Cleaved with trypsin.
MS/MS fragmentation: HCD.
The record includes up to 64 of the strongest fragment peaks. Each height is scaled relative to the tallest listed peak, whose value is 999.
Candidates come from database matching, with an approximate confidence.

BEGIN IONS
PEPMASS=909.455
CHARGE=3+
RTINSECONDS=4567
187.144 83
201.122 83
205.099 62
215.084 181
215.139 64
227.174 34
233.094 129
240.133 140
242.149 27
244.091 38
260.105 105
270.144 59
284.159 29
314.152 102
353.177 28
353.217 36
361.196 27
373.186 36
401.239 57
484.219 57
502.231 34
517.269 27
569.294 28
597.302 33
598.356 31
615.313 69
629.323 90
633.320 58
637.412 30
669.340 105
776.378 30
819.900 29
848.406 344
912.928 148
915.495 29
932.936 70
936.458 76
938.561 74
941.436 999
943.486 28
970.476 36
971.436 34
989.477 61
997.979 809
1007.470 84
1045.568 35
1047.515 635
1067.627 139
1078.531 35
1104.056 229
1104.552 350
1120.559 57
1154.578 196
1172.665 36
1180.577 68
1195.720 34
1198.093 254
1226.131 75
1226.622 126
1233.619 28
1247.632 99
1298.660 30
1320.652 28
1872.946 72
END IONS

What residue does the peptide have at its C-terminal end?
R = arginine.

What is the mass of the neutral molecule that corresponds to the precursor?
From (m/z − 1.00728) × 3 we get 2725.343 Da.

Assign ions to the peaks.
361.196 (y2 +WR), 569.294 (y9++), 819.900 (y14++), 848.406 (y15++ +G), 912.928 (y16++ +E), 941.436 (y17++ +G), 997.979 (y18++ +L), 1047.515 (y19++ +V), 1104.056 (y20++ +L), 1154.578 (y21++ +T), 1198.093 (y22++ +S), 1247.632 (y23++ +V), 233.094 (b2 +MT), 633.320 (b6), 1007.470 (y8-NH3), 1120.559 (y9-NH3), 215.084 (b2-H2O), 314.152 (b3-H2O), 502.231 (b5-H2O), 615.313 (b6-H2O), 205.099 (a2), 187.144 (internal-TL-CO), 201.122 (internal-TV), 215.139 (internal-TL), 244.091 (internal-GEG), 401.239 (internal-VSTL), 1104.552 (y20++ isotope)

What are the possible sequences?
1. MTVSTLVLGEGATEAEISMTSTRWR 99%

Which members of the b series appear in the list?
b2 and b6.

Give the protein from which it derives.
Protein AMBP (AMBP, P02760), residues 63 to 87.

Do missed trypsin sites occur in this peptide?
Yes, 1: after R23.